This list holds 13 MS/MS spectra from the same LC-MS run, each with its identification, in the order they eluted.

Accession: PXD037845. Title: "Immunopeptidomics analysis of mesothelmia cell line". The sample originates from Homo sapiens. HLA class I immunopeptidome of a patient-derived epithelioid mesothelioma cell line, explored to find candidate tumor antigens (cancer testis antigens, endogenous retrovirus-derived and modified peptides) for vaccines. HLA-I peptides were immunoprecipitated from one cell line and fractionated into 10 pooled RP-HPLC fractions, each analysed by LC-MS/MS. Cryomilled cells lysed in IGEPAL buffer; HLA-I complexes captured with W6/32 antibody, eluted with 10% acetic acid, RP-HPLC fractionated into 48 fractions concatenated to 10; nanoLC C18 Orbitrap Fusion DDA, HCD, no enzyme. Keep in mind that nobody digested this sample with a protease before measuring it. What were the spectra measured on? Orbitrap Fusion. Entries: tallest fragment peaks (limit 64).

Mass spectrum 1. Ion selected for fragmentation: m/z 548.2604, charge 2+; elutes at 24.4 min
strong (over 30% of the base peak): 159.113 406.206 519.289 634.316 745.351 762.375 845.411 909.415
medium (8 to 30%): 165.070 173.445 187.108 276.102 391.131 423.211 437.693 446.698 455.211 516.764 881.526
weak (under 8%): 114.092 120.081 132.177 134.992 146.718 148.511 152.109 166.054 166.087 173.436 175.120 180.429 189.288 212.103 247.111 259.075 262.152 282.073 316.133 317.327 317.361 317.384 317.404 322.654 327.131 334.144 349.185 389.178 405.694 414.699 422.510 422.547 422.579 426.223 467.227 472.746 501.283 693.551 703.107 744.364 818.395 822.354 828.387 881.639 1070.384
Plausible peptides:
* SVM[Oxidation]QDLGSSR	0.99
Share of listed intensity explained: 79%
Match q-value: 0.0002
Precursor neutral mass: 1094.506 Da
Stretches of unproven order: S1-V2
Interpreted peaks: 175.120 y1 | 262.152 y2 | 349.185 y3 | 406.206 y4 | 519.289 y5 | 634.316 y6 | 762.375 y7 | 909.415 y8 | 455.211 y8^2 | 187.108 b2 | 334.144 b3 | 389.178 y4-NH3 | 501.283 y5-H2O | 744.364 y7-H2O | 745.351 y7-NH3 | 845.411 y8-CH4SO | 423.211 y8-CH4SO^2 | 446.698 y8-NH3^2 | 316.133 b3-H2O | 159.113 a2 | 247.111 internal-VM[Oxidation] | 276.102 internal-M[Oxidation]Q | 391.131 internal-M[Oxidation]QD

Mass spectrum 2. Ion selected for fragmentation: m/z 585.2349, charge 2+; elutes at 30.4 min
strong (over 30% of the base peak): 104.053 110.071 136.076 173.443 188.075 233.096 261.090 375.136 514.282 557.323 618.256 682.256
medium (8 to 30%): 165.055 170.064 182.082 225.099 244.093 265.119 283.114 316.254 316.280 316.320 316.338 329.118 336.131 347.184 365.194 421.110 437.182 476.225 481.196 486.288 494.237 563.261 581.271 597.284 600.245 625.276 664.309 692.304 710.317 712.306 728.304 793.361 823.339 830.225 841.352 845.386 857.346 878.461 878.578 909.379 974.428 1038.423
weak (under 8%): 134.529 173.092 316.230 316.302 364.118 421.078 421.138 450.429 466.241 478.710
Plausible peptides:
* MENIHSEM[Oxidation]Y	0.99
Share of listed intensity explained: 50%
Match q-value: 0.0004
Precursor neutral mass: 1168.455 Da
Stretches of unproven order: none
Interpreted peaks: 182.082 y1 | 329.118 y2 | 682.256 y5 | 909.379 y7 | 1038.423 y8 | 261.090 b2 | 375.136 b3 | 625.276 b5 | 712.306 b6 | 841.352 b7 | 265.119 y2-CH4SO | 481.196 y4-CH4SO | 618.256 y5-CH4SO | 845.386 y7-CH4SO | 974.428 y8-CH4SO | 823.339 b7-H2O | 233.096 a2 | 597.284 a5 | 364.118 internal-SEM[Oxidation] | 365.194 internal-NIH | 494.237 internal-ENIH | 104.053 imm. M | 110.071 imm. H | 136.076 imm. Y

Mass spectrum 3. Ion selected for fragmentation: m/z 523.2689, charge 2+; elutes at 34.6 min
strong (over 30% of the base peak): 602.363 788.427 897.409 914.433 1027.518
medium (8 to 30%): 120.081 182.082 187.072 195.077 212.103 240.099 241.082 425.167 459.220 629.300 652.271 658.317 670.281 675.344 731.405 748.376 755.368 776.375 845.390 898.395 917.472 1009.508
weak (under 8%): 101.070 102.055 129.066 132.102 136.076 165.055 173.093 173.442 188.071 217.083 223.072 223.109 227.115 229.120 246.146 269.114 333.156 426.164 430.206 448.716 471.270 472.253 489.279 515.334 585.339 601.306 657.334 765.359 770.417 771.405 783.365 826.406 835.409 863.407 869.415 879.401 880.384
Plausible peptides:
* QEGESRLNL	0.99
Share of listed intensity explained: 50%
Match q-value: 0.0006
Precursor neutral mass: 1044.523 Da
Stretches of unproven order: R6-L7
Interpreted peaks: 132.102 y1 | 246.146 y2 | 515.334 y4 | 602.363 y5 | 731.405 y6 | 788.427 y7 | 917.472 y8 | 914.433 b8 | 229.120 y2-NH3 | 585.339 y5-NH3 | 770.417 y7-H2O | 771.405 y7-NH3 | 240.099 b2-H2O | 241.082 b2-NH3 | 426.164 b4-H2O | 670.281 b6-NH3 | 783.365 b7-NH3 | 897.409 b8-NH3 | 448.716 b8-H2O^2 | 101.070 a1 | 187.072 internal-EG | 217.083 internal-ES | 430.206 internal-GESR | 471.270 internal-SRLN | 102.055 imm. E

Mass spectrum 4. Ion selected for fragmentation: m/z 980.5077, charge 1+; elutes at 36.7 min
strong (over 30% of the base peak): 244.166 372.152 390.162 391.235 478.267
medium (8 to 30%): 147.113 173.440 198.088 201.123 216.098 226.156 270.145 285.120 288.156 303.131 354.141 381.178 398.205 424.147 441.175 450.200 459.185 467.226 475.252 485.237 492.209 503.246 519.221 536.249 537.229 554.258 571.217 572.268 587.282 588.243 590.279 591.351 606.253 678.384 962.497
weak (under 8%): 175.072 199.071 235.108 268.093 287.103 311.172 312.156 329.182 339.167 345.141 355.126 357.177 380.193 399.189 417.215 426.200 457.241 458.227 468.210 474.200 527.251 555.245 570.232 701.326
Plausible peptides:
* SSQSLSFPK	0.99
Share of listed intensity explained: 58%
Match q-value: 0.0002
Precursor neutral mass: 979.500 Da
Stretches of unproven order: none
Interpreted peaks: 147.113 y1 | 244.166 y2 | 391.235 y3 | 478.267 y4 | 591.351 y5 | 678.384 y6 | 175.072 b2 | 303.131 b3 | 390.162 b4 | 503.246 b5 | 590.279 b6 | 226.156 y2-H2O | 372.152 b4-H2O | 485.237 b5-H2O | 572.268 b6-H2O | 475.252 a5 | 962.497 precursor-H2O | 198.088 internal-SQ-H2O | 201.123 internal-SL | 216.098 internal-SQ | 235.108 internal-SF | 270.145 internal-SLS-H2O | 288.156 internal-SLS | 311.172 internal-QSL-H2O | 329.182 internal-QSL

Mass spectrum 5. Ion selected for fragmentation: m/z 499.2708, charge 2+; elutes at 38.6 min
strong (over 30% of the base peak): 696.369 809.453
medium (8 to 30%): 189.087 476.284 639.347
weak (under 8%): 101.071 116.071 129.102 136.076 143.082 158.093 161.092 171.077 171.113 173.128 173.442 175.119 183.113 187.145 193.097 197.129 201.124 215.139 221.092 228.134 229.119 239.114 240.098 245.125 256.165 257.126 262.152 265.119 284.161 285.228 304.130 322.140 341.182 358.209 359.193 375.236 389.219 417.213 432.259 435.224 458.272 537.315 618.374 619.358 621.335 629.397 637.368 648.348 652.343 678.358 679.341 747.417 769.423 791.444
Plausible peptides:
* STLGYTISR	0.99
Share of listed intensity explained: 85%
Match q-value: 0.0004
Precursor neutral mass: 996.527 Da
Stretches of unproven order: S1-T2
Interpreted peaks: 175.119 y1 | 262.152 y2 | 375.236 y3 | 476.284 y4 | 639.347 y5 | 696.369 y6 | 809.453 y7 | 189.087 b2 | 359.193 b4 | 158.093 y1-NH3 | 245.125 y2-NH3 | 358.209 y3-NH3 | 458.272 y4-H2O | 621.335 y5-H2O | 678.358 y6-H2O | 679.341 y6-NH3 | 791.444 y7-H2O | 171.077 b2-H2O | 284.161 b3-H2O | 341.182 b4-H2O | 161.092 a2 | 171.113 internal-LG | 173.128 internal-IS-CO | 183.113 internal-IS-H2O | 187.145 internal-TL-CO | 193.097 internal-GY-CO | 197.129 internal-TL-H2O | 201.124 internal-IS | 215.139 internal-TL | 221.092 internal-GY | 265.119 internal-YT | 304.130 internal-GYT-H2O | 322.140 internal-GYT | 435.224 internal-TLGY | 136.076 imm. Y

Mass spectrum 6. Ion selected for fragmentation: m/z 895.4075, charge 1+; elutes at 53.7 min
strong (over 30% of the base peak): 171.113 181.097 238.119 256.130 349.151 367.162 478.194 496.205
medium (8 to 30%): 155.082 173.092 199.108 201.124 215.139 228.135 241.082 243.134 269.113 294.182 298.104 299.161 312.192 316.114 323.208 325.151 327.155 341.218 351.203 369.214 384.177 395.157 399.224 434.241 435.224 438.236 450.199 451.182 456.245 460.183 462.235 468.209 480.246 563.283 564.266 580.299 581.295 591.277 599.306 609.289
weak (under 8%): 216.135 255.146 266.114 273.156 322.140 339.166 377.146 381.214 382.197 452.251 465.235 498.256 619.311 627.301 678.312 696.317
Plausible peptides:
* EEGPTLSY	0.90
Share of listed intensity explained: 16%
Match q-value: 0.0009
Precursor neutral mass: 894.400 Da
Stretches of unproven order: E1-G3, P4-T5, S7-Y8
Interpreted peaks: 269.113 y2 | 382.197 y3 | 580.299 y5 | 316.114 b3 | 627.301 b6 | 465.235 y4-H2O | 619.311 y6-H2O | 395.157 b4-H2O | 496.205 b5-H2O | 609.289 b6-H2O | 696.317 b7-H2O | 599.306 a6

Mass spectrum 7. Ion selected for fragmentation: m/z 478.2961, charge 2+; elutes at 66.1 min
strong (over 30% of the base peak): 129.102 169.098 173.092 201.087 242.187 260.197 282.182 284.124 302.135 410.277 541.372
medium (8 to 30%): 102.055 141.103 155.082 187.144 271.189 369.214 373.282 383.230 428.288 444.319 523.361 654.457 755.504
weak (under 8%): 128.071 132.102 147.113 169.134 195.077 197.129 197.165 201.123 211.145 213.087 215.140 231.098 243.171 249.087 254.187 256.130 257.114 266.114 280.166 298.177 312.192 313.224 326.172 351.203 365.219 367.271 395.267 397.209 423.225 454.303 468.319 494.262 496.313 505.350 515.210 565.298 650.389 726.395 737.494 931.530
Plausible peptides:
* AETLPALKI	0.99
Share of listed intensity explained: 79%
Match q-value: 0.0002
Precursor neutral mass: 954.578 Da
Stretches of unproven order: A1-E2
Interpreted peaks: 132.102 y1 | 260.197 y2 | 373.282 y3 | 444.319 y4 | 541.372 y5 | 271.189 y5^2 | 654.457 y6 | 755.504 y7 | 201.087 b2 | 302.135 b3 | 242.187 y2-H2O | 243.171 y2-NH3 | 737.494 y7-H2O | 284.124 b3-H2O | 397.209 b4-H2O | 494.262 b5-H2O | 565.298 b6-H2O | 173.092 a2 | 141.103 internal-PA-CO | 169.098 internal-PA | 187.144 internal-TL-CO | 197.129 internal-TL-H2O | 211.145 internal-LP | 213.087 internal-ET-H2O | 215.140 internal-TL | 231.098 internal-ET | 282.182 internal-LPA | 312.192 internal-TLP | 313.224 internal-ALK | 383.230 internal-TLPA | 395.267 internal-LPAL | 410.277 internal-PALK | 102.055 imm. E

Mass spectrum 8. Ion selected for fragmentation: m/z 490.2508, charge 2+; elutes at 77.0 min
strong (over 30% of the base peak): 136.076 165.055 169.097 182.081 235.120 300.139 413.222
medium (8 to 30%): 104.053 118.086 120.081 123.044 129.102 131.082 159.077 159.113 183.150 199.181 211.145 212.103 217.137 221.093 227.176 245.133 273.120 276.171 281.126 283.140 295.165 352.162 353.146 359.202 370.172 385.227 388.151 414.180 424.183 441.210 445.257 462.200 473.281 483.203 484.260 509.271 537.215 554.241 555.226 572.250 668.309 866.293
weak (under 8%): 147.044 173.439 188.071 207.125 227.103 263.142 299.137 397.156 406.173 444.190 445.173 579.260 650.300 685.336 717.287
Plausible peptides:
* ASNPAMLLY	0.99
Share of listed intensity explained: 47%
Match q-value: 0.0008
Precursor neutral mass: 978.487 Da
Stretches of unproven order: A1-S2
Interpreted peaks: 182.081 y1 | 295.165 y2 | 159.077 b2 | 273.120 b3 | 370.172 b4 | 441.210 b5 | 572.250 b6 | 685.336 b7 | 352.162 b4-H2O | 353.146 b4-NH3 | 424.183 b5-NH3 | 554.241 b6-H2O | 555.226 b6-NH3 | 668.309 b7-NH3 | 131.082 a2 | 281.126 internal-SNP-H2O | 283.140 internal-NPA | 299.137 internal-SNP | 300.139 internal-PAM | 413.222 internal-PAML | 414.180 internal-NPAM | 104.053 imm. M | 136.076 imm. Y

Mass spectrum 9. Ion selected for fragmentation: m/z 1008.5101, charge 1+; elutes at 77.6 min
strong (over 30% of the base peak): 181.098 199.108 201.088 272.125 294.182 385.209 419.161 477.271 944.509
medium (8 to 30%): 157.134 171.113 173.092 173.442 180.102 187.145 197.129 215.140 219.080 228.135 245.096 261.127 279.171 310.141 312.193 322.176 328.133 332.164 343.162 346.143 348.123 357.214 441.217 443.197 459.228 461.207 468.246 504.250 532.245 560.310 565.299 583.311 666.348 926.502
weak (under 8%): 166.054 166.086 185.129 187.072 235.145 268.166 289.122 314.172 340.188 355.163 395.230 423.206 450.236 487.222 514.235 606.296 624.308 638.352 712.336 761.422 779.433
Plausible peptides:
* AEAIM[Oxidation]PTIF	0.99
Share of listed intensity explained: 56%
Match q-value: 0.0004
Precursor neutral mass: 1007.503 Da
Stretches of unproven order: A1-E2, P6-T7
Interpreted peaks: 166.086 y1 | 279.171 y2 | 477.271 y4 | 624.308 y5 | 201.088 b2 | 272.125 b3 | 385.209 b4 | 532.245 b5 | 560.310 y5-CH4SO | 606.296 y5-H2O | 468.246 b5-CH4SO | 514.235 b5-H2O | 565.299 b6-CH4SO | 666.348 b7-CH4SO | 712.336 b7-H2O | 779.433 b8-CH4SO | 173.092 a2 | 357.214 a4 | 504.250 a5 | 944.509 precursor-CH4SO | 294.182 internal-PTI-H2O | 312.193 internal-PTI | 314.172 internal-EAI | 328.133 internal-M[Oxidation]PT-H2O | 332.164 internal-AIM[Oxidation] | 346.143 internal-M[Oxidation]PT | 459.228 internal-IM[Oxidation]PT | 461.207 internal-EAIM[Oxidation]

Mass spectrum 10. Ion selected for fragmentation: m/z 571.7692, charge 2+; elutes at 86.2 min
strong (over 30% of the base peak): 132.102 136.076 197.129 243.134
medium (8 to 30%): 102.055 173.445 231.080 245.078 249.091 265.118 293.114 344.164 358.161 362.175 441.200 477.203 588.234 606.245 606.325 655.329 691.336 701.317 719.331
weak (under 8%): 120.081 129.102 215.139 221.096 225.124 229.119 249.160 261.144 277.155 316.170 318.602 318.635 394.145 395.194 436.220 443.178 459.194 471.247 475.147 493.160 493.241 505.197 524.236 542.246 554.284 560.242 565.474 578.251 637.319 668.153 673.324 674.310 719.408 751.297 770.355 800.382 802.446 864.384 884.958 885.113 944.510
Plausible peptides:
* M[Oxidation]TIDELYEL	0.99
Share of listed intensity explained: 78%
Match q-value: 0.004
Precursor neutral mass: 1141.524 Da
Stretches of unproven order: M1-T2
Interpreted peaks: 132.102 y1 | 261.144 y2 | 249.091 b2 | 362.175 b3 | 477.203 b4 | 606.245 b5 | 719.331 b6 | 243.134 y2-H2O | 231.080 b2-H2O | 344.164 b3-H2O | 459.194 b4-H2O | 542.246 b5-CH4SO | 588.234 b5-H2O | 655.329 b6-CH4SO | 701.317 b6-H2O | 864.384 b7-H2O | 221.096 a2 | 578.251 a5 | 691.336 a6 | 197.129 internal-TI-H2O | 215.139 internal-TI | 229.119 internal-ID | 245.078 internal-DE | 249.160 internal-LY-CO | 265.118 internal-YE-CO | 277.155 internal-LY | 293.114 internal-YE | 358.161 internal-IDE | 471.247 internal-IDEL | 102.055 imm. E | 136.076 imm. Y

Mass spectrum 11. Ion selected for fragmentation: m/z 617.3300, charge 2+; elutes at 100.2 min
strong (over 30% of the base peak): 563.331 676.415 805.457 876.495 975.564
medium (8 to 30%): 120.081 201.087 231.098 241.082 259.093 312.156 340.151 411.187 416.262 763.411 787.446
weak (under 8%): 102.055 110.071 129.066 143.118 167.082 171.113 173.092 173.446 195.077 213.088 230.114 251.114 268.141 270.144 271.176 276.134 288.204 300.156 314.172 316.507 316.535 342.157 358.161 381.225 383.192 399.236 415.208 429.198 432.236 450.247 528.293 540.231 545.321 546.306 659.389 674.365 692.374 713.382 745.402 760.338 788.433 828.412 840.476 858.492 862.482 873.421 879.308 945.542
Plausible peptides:
* EEVAELFQRL	0.99
Share of listed intensity explained: 83%
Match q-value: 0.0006
Precursor neutral mass: 1232.645 Da
Stretches of unproven order: R9-L10
Interpreted peaks: 288.204 y2 | 416.262 y3 | 563.331 y4 | 676.415 y5 | 805.457 y6 | 876.495 y7 | 975.564 y8 | 259.093 b2 | 358.161 b3 | 429.198 b4 | 271.176 y2-NH3 | 399.236 y3-NH3 | 545.321 y4-H2O | 546.306 y4-NH3 | 659.389 y5-NH3 | 787.446 y6-H2O | 788.433 y6-NH3 | 858.492 y7-H2O | 241.082 b2-H2O | 340.151 b3-H2O | 411.187 b4-H2O | 540.231 b5-H2O | 102.055 a1 | 231.098 a2 | 143.118 internal-VA-CO | 171.113 internal-VA | 173.092 internal-AE-CO | 201.087 internal-AE | 276.134 internal-FQ | 300.156 internal-EVA | 314.172 internal-AEL | 432.236 internal-FQR | 120.081 imm. F

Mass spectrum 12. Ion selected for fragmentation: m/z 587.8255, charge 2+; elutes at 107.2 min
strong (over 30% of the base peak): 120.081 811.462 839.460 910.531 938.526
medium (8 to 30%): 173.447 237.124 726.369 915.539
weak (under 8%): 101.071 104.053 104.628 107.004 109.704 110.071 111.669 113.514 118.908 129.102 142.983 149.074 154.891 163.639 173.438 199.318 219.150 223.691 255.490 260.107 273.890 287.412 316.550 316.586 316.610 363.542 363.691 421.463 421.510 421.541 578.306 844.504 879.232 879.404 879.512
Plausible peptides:
* MQAPRAALVFA	0.99
Share of listed intensity explained: 83%
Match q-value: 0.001
Precursor neutral mass: 1173.636 Da
Stretches of unproven order: M1-Q2, P4-A7, F10-A11
Interpreted peaks: 237.124 y2 | 844.504 y8 | 915.539 y9 | 260.107 b2 | 726.369 b7 | 363.691 b7^2 | 839.460 b8 | 938.526 b9 | 811.462 a8 | 910.531 a9 | 101.071 imm. Q | 104.053 imm. M | 120.081 imm. F

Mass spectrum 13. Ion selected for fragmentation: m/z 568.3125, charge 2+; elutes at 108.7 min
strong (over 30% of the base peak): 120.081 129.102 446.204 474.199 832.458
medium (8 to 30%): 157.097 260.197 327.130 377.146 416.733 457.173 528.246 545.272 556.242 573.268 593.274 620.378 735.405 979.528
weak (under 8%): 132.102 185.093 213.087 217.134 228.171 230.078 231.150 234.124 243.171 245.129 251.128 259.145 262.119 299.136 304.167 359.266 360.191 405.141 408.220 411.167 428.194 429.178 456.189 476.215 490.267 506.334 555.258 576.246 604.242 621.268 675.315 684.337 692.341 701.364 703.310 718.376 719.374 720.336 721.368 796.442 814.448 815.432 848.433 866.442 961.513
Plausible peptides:
* GVFPDNFVKL	0.99
Share of listed intensity explained: 73%
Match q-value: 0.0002
Precursor neutral mass: 1134.610 Da
Stretches of unproven order: G1-V2
Interpreted peaks: 132.102 y1 | 260.197 y2 | 359.266 y3 | 506.334 y4 | 620.378 y5 | 735.405 y6 | 832.458 y7 | 416.733 y7^2 | 979.528 y8 | 490.267 y8^2 | 157.097 b2 | 304.167 b3 | 243.171 y2-NH3 | 718.376 y6-NH3 | 814.448 y7-H2O | 815.432 y7-NH3 | 408.220 y7-NH3^2 | 961.513 y8-H2O | 129.102 a2 | 185.093 internal-PD-CO | 213.087 internal-PD | 217.134 internal-FP-CO | 228.171 internal-VK | 230.078 internal-DN | 234.124 internal-NF-CO | 245.129 internal-FP | 262.119 internal-NF | 327.130 internal-PDN | 377.146 internal-DNF | 474.199 internal-FPDN | 476.215 internal-DNFV | 573.268 internal-PDNFV | 701.364 internal-PDNFVK | 120.081 imm. F